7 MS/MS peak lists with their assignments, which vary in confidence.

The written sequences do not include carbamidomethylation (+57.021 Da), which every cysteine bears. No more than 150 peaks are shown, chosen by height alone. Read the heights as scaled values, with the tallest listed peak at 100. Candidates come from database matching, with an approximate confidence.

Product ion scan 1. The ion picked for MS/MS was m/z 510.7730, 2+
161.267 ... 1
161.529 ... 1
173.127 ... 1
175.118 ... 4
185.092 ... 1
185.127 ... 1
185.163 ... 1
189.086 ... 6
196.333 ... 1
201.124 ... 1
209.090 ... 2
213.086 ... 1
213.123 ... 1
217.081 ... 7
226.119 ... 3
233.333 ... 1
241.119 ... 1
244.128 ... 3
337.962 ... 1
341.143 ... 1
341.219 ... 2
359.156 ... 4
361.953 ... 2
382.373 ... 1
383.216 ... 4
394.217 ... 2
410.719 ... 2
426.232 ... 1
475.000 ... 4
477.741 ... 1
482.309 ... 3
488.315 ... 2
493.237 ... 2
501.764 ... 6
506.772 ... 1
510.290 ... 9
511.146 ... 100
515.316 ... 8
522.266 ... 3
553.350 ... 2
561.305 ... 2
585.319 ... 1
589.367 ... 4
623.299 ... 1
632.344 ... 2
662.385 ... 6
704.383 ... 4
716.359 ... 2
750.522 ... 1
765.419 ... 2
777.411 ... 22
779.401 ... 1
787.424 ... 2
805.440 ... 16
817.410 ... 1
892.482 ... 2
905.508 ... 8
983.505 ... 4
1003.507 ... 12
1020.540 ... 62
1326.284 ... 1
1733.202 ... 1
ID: DKDFPGTLK
Confidence: very likely
Labelled peaks:
m/z 201.12: y4-NH3(2+)
m/z 226.12: b2-H2O
m/z 244.13: b2
m/z 341.14: b3-H2O
m/z 359.16: b3
m/z 501.76: p-H2O(2+)
m/z 515.32: y5
m/z 662.39: y6
m/z 777.41: y7
m/z 905.51: y8

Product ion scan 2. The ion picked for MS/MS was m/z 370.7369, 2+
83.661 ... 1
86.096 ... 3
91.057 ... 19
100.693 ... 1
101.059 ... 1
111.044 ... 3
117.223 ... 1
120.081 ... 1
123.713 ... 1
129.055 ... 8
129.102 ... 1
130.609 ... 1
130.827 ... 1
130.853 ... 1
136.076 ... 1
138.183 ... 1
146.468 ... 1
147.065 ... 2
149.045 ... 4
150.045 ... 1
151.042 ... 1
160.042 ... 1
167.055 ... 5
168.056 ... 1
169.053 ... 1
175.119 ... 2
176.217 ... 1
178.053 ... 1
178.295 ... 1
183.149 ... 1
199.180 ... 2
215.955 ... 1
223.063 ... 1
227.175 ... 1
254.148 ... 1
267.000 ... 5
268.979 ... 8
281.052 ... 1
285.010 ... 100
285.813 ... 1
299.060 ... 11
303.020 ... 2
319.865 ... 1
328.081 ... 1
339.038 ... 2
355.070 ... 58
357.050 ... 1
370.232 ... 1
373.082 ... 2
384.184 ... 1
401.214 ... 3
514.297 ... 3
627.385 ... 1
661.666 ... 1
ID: LLQAPAK
Confidence: toss-up
Labelled peaks:
m/z 86.10: imm. L/I
m/z 129.10: y1-H2O
m/z 199.18: a2
m/z 227.18: b2
m/z 514.30: y5
m/z 627.39: y6

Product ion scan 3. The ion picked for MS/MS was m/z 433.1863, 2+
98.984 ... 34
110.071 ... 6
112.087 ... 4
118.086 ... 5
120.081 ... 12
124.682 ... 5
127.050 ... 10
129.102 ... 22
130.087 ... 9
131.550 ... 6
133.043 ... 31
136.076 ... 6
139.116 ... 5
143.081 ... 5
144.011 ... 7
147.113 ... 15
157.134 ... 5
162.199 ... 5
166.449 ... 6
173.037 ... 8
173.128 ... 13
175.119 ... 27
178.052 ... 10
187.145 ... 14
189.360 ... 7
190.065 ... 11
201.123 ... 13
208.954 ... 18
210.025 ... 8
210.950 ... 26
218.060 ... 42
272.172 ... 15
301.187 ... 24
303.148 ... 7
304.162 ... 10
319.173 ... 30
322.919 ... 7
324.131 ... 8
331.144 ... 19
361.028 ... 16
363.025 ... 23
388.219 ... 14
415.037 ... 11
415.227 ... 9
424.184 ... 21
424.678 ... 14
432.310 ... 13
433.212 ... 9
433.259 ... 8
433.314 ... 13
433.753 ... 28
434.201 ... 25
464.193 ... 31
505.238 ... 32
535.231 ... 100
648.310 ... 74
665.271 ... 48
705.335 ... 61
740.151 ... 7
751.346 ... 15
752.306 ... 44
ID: CGLACER
Confidence: near certain
Labelled peaks:
m/z 112.09: imm. R-NH3
m/z 133.04: a1
m/z 175.12: y1
m/z 190.07: a2
m/z 218.06: b2
m/z 303.15: a3
m/z 304.16: y2
m/z 331.14: b3
m/z 424.18: p-H2O(2+)
m/z 464.19: y3
m/z 535.23: y4
m/z 648.31: y5
m/z 705.34: y6

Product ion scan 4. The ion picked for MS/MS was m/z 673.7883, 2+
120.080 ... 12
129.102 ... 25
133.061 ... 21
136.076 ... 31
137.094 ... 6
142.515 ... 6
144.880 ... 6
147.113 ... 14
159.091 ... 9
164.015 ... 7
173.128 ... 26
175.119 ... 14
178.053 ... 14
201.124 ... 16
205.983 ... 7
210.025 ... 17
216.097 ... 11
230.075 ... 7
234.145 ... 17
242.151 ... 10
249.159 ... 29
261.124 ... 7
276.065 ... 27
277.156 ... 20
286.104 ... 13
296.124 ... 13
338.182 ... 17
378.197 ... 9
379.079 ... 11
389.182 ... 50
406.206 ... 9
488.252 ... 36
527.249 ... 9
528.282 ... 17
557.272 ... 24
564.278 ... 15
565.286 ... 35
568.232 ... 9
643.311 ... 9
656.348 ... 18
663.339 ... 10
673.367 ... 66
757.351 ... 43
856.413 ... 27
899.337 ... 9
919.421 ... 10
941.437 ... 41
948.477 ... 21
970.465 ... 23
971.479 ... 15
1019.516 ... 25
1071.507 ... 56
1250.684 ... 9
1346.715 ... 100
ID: DCTNVNDFFSK
Confidence: near certain
Labelled peaks:
m/z 120.08: imm. F
m/z 129.10: y1-H2O
m/z 147.11: y1
m/z 234.15: y2
m/z 276.07: b2
m/z 527.25: y9-H2O(2+)
m/z 528.28: y4
m/z 643.31: y5
m/z 757.35: y6
m/z 856.41: y7
m/z 970.47: y8
m/z 1071.51: y9

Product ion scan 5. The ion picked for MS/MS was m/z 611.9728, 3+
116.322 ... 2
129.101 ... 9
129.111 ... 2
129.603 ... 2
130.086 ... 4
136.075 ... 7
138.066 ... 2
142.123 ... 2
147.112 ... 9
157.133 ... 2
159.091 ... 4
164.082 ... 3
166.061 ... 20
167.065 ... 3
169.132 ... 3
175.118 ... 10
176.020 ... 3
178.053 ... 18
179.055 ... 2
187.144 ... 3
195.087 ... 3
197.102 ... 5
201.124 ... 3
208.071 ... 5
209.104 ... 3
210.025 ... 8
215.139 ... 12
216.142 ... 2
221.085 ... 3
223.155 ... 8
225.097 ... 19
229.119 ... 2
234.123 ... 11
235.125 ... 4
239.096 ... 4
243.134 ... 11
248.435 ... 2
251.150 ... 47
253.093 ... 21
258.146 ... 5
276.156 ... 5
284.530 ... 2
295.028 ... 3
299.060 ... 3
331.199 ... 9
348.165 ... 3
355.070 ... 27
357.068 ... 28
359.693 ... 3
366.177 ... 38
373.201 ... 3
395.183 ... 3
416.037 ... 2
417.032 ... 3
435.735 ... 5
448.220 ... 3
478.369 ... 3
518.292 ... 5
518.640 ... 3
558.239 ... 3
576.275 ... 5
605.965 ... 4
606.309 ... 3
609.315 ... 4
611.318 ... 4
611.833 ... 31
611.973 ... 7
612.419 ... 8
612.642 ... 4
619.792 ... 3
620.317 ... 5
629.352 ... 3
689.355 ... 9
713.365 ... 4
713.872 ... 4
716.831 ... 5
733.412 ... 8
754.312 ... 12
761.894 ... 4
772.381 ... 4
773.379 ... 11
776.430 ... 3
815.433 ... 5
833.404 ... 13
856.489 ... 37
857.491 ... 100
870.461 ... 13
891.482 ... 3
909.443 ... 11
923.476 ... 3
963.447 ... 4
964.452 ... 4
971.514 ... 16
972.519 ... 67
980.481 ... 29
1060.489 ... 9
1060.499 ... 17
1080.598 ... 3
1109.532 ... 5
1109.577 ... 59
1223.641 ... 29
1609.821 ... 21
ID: SHSEAQNPLHLSTGVEK
Confidence: very likely
Labelled peaks:
m/z 129.10: y1-H2O
m/z 130.09: y1-NH3
m/z 147.11: y1
m/z 197.10: a2
m/z 225.10: b2
m/z 258.15: y2-H2O
m/z 276.16: y2
m/z 435.74: y8(2+)
m/z 605.97: p-H2O(3+)
m/z 606.31: p-NH3(3+)
m/z 611.97: p(3+)
m/z 620.32: y6
m/z 733.41: y7
m/z 754.31: b7
m/z 761.89: y14(2+)
m/z 870.46: y8
m/z 964.45: b9
m/z 1080.60: y10
m/z 1609.82: y15

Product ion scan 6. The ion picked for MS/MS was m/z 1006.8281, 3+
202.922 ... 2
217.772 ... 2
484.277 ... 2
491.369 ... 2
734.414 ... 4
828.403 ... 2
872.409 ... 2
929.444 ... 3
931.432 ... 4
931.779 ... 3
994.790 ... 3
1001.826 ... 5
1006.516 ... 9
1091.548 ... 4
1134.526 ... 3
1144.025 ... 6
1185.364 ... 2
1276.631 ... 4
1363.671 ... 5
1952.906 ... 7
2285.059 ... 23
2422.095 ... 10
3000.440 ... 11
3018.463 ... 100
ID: LIEQIHPSKDDNQHSNASQSLCDIIR
Confidence: very likely
Labelled peaks:
m/z 484.28: b4
m/z 734.41: b6
m/z 828.40: b14(2+)
m/z 929.44: y16(2+)
m/z 931.43: y24(3+)
m/z 1091.55: y9
m/z 1134.53: y20-NH3(2+)
m/z 1276.63: b11
m/z 1363.67: y12
m/z 2285.06: y20
m/z 2422.10: y21
m/z 3018.46: p

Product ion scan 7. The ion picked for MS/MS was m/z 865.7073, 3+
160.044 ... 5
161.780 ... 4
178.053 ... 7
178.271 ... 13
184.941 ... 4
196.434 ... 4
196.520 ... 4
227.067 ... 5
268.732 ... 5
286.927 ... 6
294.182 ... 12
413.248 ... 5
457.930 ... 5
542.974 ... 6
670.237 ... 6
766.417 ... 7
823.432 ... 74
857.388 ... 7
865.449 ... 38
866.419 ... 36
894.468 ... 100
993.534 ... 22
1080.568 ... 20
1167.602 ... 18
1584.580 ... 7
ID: YSQDDNDGGSSSSGASSVAGSQGTVFK
Confidence: very likely
Labelled peaks:
m/z 294.18: y2
m/z 766.42: y7
m/z 823.43: y8
m/z 894.47: y9
m/z 993.53: y10
m/z 1080.57: y11
m/z 1167.60: y12
m/z 1584.58: b17-H2O

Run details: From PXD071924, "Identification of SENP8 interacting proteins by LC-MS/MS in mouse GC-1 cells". The sample originates from Mus musculus. The study asks which proteins interact with the deneddylase SENP8 in the mouse spermatogonial cell line GC-1. Flag-tagged SENP8 was overexpressed and pulled down with anti-Flag beads, and the pull-down was compared with a negative control pull-down by label-free LC-MS/MS. Proteins were digested with trypsin. Run on Orbitrap Fusion Lumos. Fragment peaks have been charge-reduced to 1+ wherever their charge could be determined.